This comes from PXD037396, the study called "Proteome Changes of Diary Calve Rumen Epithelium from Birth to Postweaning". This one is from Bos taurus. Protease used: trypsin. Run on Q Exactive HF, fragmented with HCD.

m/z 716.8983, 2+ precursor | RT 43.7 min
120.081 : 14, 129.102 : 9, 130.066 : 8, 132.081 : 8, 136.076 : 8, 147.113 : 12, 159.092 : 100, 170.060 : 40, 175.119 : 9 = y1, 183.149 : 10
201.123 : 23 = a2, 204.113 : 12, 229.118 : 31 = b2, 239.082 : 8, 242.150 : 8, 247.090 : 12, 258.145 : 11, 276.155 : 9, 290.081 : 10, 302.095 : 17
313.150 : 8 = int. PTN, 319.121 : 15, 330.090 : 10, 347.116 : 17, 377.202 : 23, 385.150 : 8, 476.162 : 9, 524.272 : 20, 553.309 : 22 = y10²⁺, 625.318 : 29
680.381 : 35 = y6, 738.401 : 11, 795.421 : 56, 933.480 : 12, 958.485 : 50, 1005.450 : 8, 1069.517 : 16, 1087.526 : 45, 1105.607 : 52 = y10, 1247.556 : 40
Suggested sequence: DLVPTNLPHAVTR, possible